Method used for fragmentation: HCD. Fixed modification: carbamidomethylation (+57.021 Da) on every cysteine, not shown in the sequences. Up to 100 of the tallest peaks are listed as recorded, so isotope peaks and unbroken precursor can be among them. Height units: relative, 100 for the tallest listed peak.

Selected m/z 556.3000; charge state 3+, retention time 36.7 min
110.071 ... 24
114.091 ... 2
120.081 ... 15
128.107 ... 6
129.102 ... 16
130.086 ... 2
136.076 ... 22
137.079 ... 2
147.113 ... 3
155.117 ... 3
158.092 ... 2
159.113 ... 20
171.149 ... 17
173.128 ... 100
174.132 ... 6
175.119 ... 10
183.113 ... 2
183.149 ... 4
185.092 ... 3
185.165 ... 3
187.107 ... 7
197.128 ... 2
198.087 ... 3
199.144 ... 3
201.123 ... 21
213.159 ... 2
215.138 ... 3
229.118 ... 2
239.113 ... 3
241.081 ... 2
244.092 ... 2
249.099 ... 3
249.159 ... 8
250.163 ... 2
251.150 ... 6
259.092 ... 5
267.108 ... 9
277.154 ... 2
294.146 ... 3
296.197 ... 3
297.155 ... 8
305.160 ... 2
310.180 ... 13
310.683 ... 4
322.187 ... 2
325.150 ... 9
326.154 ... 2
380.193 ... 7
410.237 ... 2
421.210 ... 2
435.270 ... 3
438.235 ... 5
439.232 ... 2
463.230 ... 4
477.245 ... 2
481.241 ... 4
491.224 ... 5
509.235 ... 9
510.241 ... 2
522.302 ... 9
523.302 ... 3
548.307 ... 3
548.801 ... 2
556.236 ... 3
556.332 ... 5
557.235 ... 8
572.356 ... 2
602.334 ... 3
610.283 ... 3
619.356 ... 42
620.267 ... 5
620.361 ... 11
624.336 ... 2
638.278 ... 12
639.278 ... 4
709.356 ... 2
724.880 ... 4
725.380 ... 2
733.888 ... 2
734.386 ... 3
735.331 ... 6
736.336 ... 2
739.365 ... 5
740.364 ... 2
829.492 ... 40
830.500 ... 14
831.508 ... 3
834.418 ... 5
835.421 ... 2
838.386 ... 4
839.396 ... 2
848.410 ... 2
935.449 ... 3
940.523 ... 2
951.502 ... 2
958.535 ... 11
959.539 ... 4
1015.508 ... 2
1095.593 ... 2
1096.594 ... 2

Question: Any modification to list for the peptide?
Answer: The answer is no.

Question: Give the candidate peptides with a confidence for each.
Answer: TVEELHEPIPSLFR
Confidence in the match: 0.99

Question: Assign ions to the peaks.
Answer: Imm-H (110.071); Imm-F (120.081); y1-17 (158.092); a2 (173.128); a2 iso1 (174.132); y1 (175.119); b2-18 (183.113); internal-PS (185.092); b2 (201.123); internal-VE (229.118); internal-HE-28 (239.113); internal-EE-18 (241.081); internal-HE-18 (249.099); internal-LH (251.150); internal-EE (259.092); internal-HE (267.108); y2-17 (305.160); y5(2+) (310.180); y5(2+) iso1 (310.683); y2 (322.187); internal-ELH (380.193); y3 (435.270); internal-LHEP (477.245); internal-EELH (509.235); internal-EELH iso1 (510.241); y4 (522.302); y4 iso1 (523.302); y5-17 (602.334); y5 (619.356); y5 iso1 (620.361); b6 (709.356); y12-18(2+) (724.880); y12-18(2+) iso1 (725.380); y12(2+) (733.888); y12(2+) iso1 (734.386); y7 (829.492); y7 iso1 (830.500); y7 iso2 (831.508); b7 (838.386); b7 iso1 (839.396); b8 (935.449); y8-18 (940.523); y8 (958.535); y8 iso1 (959.539); y9 (1095.593); y9 iso1 (1096.594)

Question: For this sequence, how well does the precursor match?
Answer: The deviation from the calculated m/z of 556.2982 is +3.3 ppm.

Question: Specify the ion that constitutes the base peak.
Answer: The peak at m/z 173.128 is assigned to a2, which represents the first 2 residues (TV), charge 1+, minus CO.

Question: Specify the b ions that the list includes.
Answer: b2, b6, b7 and b8.